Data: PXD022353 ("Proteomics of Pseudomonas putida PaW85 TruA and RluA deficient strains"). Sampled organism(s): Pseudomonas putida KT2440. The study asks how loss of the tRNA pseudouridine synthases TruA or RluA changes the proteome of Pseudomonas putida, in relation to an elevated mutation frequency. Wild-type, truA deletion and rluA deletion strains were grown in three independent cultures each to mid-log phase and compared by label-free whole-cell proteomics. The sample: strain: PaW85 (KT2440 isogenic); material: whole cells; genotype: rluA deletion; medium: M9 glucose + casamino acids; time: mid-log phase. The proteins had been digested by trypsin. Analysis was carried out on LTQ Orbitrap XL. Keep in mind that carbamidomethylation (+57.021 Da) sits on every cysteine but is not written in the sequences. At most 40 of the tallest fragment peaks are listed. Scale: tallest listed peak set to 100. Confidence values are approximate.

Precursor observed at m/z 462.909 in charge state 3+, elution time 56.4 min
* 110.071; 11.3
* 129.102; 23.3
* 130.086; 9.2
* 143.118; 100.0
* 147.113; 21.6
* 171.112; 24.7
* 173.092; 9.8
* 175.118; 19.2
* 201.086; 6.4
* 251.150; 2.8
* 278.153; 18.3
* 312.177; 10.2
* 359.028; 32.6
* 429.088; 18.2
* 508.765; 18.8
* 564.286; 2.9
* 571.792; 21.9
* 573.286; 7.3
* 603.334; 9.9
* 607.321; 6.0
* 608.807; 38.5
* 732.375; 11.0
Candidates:
1) GLAEGNLEYKHR, probability 99%
Mods: none; Chemical formula: C60H95N19O19; Explained intensity: 64%; Bond coverage: 7 of 11; From protein: Proline--tRNA ligase (proS, Q88NK2); Residues: 537-548; Organism: Pseudomonas putida; Neutral mass: 1385.705 Da; Stretches of unproven order: G1-L2, G5-L7, Y9-K10
Peak annotations: immonium H 110.071, a2 143.118, b2 171.112, internal AE-CO 173.092, y1 175.118, internal AE 201.086, y2 312.177, y8²⁺ 508.765, y9-H2O²⁺ 564.286, y9²⁺ 573.286, y4 603.334, y10²⁺ 608.807, y5 732.375